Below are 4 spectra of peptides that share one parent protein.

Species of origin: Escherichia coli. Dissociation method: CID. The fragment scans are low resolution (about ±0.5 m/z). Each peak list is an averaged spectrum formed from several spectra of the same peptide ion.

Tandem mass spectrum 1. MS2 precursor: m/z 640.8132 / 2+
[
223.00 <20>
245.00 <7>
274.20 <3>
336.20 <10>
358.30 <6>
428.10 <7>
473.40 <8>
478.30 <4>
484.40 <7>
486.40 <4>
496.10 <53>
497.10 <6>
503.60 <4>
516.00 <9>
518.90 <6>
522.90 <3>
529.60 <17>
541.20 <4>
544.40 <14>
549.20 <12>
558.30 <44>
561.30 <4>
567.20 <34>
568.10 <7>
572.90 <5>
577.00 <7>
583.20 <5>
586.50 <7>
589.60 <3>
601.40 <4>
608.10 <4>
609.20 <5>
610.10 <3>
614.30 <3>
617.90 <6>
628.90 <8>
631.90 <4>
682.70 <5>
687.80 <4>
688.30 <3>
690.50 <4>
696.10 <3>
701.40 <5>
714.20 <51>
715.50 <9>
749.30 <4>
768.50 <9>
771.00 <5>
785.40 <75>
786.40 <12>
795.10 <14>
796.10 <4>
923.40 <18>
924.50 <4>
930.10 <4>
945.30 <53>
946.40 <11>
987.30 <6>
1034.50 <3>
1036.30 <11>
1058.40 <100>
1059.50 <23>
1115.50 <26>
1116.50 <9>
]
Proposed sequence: DELKDLAC(cam)LGF - almost certain
Fragment ions:
- 223.00: y2
- 336.20: y3
- 496.10: y4
- 567.20: y5
- 795.10: y7
- 923.40: y8
- 1036.30: y9
- 245.00: b2
- 714.20: b6
- 785.40: b7
- 945.30: b8
- 1058.40: b9
- 529.60: b9²⁺
- 1115.50: b10
- 558.30: b10²⁺
- 549.20: y5-H2O or b10-H2O²⁺
- 497.10: y4 13C
- 568.10: y5 13C
- 786.40: b7 13C
- 796.10: y7 13C
- 924.50: y8 13C
- 946.40: b8 13C
- 1059.50: b9 13C
- 1116.50: b10 13C

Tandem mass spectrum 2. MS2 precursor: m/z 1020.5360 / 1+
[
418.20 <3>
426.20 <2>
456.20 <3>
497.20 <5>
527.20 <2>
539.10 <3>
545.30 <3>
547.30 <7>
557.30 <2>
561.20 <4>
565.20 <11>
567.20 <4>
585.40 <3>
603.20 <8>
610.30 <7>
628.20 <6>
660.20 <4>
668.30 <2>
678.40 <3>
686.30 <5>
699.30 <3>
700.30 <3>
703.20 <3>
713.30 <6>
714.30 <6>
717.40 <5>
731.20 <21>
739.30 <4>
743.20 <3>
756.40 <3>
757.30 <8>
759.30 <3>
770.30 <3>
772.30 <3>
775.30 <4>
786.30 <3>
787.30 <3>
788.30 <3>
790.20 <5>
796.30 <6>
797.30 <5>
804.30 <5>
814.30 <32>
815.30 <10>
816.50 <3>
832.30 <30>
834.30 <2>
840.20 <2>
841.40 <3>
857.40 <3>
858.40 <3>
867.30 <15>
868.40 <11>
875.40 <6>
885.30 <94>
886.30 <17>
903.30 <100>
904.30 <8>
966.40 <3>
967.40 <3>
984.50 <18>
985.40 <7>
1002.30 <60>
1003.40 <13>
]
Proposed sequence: ADGVIFQTAV - almost certain
Fragment ions:
- 565.20: y5
- 731.20: b7
- 832.30: b8
- 903.30: b9
- 814.30: b8-H2O
- 885.30: b9-H2O
- 1002.30: precursor-H2O
- 815.30: b8-H2O 13C
- 886.30: b9-H2O 13C
- 904.30: b9 13C

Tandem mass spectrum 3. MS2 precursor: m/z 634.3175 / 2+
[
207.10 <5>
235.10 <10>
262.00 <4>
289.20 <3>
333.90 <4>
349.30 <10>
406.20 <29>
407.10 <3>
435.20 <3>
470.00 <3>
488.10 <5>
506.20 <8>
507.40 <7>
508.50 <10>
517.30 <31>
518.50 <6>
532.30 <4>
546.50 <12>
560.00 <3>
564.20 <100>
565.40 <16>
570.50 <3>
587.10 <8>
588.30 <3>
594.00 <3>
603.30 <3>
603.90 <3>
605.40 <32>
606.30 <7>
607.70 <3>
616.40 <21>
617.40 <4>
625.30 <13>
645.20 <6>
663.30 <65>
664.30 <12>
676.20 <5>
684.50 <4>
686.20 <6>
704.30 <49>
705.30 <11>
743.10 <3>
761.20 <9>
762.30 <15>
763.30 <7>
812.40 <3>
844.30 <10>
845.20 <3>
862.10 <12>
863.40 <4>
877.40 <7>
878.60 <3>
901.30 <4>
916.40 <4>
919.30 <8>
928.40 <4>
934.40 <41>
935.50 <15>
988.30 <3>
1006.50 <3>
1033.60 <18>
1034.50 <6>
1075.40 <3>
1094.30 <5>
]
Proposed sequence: AYVGDVVGTGSSR - almost certain
Fragment ions:
- 262.00: y2
- 349.30: y3
- 406.20: y4
- 564.20: y6
- 663.30: y7
- 762.30: y8
- 877.40: y9
- 934.40: y10
- 1033.60: y11
- 517.30: y11²⁺
- 235.10: b2
- 506.20: b5
- 605.40: b6
- 704.30: b7
- 761.20: b8
- 919.30: b10
- 1006.50: b11
- 645.20: y7-H2O
- 916.40: y10-H2O
- 508.50: y11-H2O²⁺
- 488.10: b5-H2O
- 587.10: b6-H2O
- 686.20: b7-H2O
- 844.30: b9-H2O
- 901.30: b10-H2O
- 988.30: b11-H2O
- 1075.40: b12-H2O
- 207.10: a2
- 625.30: precursor-H2O²⁺
- 407.10: y4 13C
- 606.30: b6 13C
- 664.30: y7 13C
- 705.30: b7 13C
- 763.30: y8 13C
- 845.20: b9-H2O 13C
- 878.60: y9 13C
- 935.50: y10 13C
- 1034.50: y11 13C

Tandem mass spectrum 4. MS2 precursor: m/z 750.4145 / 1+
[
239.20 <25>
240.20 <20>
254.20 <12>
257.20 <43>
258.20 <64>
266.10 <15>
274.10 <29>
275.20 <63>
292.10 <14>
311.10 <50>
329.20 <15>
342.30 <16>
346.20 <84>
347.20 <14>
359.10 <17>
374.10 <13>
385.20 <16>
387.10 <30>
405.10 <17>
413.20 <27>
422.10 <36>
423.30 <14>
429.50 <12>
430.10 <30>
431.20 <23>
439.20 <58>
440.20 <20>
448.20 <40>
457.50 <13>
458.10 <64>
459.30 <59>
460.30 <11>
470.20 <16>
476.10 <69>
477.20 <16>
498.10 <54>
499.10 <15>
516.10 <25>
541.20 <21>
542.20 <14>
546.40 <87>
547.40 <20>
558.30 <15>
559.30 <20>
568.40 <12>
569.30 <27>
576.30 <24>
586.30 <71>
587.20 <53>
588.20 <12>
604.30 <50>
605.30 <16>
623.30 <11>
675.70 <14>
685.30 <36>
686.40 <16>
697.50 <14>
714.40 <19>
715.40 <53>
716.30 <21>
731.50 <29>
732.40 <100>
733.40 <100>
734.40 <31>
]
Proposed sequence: GFSLAQK - almost certain
Fragment ions:
- 275.20: y2
- 346.20: y3
- 546.40: y5
- 292.10: b3
- 604.30: b6
- 257.20: y2-H2O
- 258.20: y2-NH3
- 329.20: y3-NH3
- 586.30: b6-H2O
- 448.20: a5
- 576.30: a6
- 732.40: precursor-H2O
- 547.40: y5 13C
- 605.30: b6 13C

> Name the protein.
Aconitate hydratase B (acnB, P36683).

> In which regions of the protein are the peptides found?
AYVGDVVGTGSSR (234-246), GFSLAQK (381-387), DELKDLACLGF (423-433), ADGVIFQTAV (856-865).

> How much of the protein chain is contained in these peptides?
41 of 865 residues (5%).